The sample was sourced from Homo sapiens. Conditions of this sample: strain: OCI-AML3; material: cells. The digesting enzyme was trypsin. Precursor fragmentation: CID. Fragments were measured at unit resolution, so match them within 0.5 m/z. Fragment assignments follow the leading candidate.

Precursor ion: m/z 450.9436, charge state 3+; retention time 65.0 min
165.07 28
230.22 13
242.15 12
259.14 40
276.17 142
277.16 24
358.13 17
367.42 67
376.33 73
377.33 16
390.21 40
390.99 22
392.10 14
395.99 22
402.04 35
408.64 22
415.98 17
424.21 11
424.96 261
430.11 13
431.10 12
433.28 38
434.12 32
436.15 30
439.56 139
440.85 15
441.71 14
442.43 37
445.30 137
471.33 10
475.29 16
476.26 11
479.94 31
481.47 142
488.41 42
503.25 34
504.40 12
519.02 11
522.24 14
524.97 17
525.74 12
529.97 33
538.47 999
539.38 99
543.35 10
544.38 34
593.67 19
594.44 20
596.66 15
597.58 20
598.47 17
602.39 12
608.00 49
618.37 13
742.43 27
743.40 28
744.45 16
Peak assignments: 259.14 [b2-NH3], 276.17 [b2], 367.42 [y2^2], 376.33 [y1], 377.33 [y1 M+1], 390.21 [b3], 424.96 [y3^2], 445.30 [prec-H2O^3], 481.47 [y4^2], 488.41 [b6^2], 503.25 [b4], 504.40 [b4 M+1], 538.47 [y5^2]
Peptide matches:
1. FQNLDK[+229.1629]K[+229.1629], 99%
Modified residues: a TMT 6/10/11-plex tag on K6 and a TMT 6/10/11-plex tag on K7
Molecular formula: C56[13C]8H105N13[15N]2O16
Calculated monoisotopic mass: 1349.8073 Da
Error: +1.2 ppm
Backbone bonds with an ion: 5 of 6
From protein: Actin-related protein 2/3 complex subunit 1B (ARPC1B, O15143)
Location: 302-308
Measured neutral mass: 1349.809 Da
Order taken from the database: F1-Q2